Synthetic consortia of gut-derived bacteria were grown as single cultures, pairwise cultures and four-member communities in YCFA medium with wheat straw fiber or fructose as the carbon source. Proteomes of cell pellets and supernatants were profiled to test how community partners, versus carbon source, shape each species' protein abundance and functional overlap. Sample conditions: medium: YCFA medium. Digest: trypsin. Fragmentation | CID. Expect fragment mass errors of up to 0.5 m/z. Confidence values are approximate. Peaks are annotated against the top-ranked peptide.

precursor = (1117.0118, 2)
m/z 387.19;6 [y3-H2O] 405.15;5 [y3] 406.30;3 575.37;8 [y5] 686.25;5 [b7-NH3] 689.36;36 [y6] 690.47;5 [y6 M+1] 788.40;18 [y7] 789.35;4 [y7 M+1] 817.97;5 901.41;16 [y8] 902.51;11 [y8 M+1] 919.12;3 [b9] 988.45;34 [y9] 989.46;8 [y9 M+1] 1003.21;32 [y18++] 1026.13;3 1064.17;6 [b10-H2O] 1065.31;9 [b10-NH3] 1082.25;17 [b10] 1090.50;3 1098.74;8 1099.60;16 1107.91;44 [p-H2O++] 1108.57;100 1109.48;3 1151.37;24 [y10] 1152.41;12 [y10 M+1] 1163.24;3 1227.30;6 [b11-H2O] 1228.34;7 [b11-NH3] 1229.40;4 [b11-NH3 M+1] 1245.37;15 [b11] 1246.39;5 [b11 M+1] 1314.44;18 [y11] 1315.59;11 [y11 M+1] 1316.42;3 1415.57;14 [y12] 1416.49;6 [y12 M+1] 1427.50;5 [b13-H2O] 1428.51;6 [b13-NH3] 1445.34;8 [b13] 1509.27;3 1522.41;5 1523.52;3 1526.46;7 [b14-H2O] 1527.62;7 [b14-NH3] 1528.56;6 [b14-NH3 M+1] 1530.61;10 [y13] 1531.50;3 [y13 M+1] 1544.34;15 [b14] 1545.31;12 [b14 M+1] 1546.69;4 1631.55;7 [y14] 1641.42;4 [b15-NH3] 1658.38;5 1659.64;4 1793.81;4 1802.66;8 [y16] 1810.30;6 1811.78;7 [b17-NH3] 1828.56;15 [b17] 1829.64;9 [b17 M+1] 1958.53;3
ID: IDSDGNTDTYYSLVNGIEEK
Confidence in the match: 99%
Formula: C95H145N23O39; Calculated mass: 2232.0070 Da; Share of listed intensity explained: 74%; Bonds covered: 13 of 19; Protein's organism: Butyrivibrio fibrisolvens; Observed mass: 2232.009 Da; Order not shown by the fragments: I1-D2, S3-D4, G5-N6, G16-I17, E18-K20